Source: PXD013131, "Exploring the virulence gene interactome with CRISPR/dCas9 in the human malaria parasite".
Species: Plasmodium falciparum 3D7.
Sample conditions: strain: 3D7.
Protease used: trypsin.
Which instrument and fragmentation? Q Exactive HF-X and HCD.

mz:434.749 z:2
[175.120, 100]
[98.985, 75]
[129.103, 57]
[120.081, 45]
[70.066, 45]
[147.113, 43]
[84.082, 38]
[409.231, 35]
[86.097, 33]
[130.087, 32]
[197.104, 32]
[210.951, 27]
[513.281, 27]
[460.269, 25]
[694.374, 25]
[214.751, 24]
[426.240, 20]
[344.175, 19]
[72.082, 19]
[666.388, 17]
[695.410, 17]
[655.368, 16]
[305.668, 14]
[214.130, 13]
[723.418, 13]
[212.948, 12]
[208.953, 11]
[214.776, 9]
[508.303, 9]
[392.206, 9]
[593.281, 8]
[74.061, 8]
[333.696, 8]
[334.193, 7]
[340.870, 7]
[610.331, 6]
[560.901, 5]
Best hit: GRFVPHR, probability 0.95
Theoretical neutral mass: 867.4828 Da | Bonds covered: 4 of 6 | Taxon: Plasmodium falciparum | Observed mass: 867.483 Da
Fragment annotation: immonium P (70.066), immonium V (72.082), immonium F (120.081), y1 (175.120), b2-NH3 (197.104), b2 (214.130), b3-NH3 (344.175), y3-NH3 (392.206), y3 (409.231), prec-NH3++ (426.240), b4 (460.269), y4 (508.303), y5 (655.368), a6 (666.388), b6 (694.374)